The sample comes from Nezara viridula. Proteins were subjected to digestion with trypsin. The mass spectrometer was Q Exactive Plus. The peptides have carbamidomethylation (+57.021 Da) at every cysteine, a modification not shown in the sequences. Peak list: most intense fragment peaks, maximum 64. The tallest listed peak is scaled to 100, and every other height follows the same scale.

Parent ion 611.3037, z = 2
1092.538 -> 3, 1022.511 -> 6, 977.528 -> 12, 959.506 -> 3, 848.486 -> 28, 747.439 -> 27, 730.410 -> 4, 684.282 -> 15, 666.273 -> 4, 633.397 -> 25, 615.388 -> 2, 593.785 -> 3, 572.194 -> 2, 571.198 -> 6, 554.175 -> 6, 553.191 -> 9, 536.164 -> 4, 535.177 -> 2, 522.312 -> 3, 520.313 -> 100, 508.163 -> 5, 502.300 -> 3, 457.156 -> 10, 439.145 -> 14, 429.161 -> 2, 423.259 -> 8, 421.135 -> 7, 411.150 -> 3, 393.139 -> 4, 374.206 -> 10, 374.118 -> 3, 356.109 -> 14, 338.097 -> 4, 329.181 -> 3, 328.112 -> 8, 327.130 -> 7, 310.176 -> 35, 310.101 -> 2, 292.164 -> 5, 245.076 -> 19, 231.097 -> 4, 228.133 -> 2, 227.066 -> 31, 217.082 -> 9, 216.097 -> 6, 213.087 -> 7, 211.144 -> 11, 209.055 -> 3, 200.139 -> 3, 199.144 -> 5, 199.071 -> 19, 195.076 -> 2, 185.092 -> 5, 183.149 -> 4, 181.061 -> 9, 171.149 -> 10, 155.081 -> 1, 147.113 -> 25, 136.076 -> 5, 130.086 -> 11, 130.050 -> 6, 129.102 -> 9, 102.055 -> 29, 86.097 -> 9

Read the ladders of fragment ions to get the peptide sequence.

Charge 2+ and m/z 611.3037 put the neutral mass of the precursor at 1220.593 Da.

We read the y series from the C-terminus, starting from water plus a proton (19.018):
y1 147.113: +128.095 = K
y2 310.176: +163.063 = Y
y3 423.259: +113.083 = L/I
y4 520.313: +97.054 = P
y5 633.397: +113.084 = L/I
y6 747.439: +114.042 = N
y7 848.486: +101.047 = T
y8 977.528: +129.042 = E
The gap from the last y ion to the whole peptide (MH+) is 244.07, which corresponds to maybe D + E, or M(+15.99) + P; order not shown

The b series is read from the N-terminus and starts from a proton (1.007):
b2 245.076: +244.069 = maybe D + E, or M(+15.99) + P; order not shown
b3 374.118: +129.042 = E

These singly charged ions give only part of the sequence: [gap 244.069]ETNLPLYK. L = Leu or Ile.

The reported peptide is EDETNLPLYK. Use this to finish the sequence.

Gap 244.069 -> ED (244.070)
Total: 1220.592 Da calculated, 1220.593 Da from the precursor.

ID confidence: very high
Interpreted peaks:
y4: 520.313
y2: 310.176
b2-H2O: 227.066
a1: 102.055
y7: 848.486
y6: 747.439
y5: 633.397
y1: 147.113
b2: 245.076
b6-H2O: 684.282
b3-H2O: 356.109
y8: 977.528
internal LP: 211.144
y1-NH3: 130.086
b4-H2O: 457.156
internal PLY: 374.206
y1-H2O: 129.102
immonium L/I: 86.097
a2: 217.082
y3: 423.259
internal ET-H2O: 213.087
b5-H2O: 571.198
internal TN: 216.097
y2-H2O: 292.164
immonium Y: 136.076
internal ET: 231.097
y6-NH3: 730.410
internal LP-CO: 183.149
b3: 374.118
internal NL-CO: 200.139
y4-H2O: 502.300
internal TNL: 329.181
internal NL: 228.133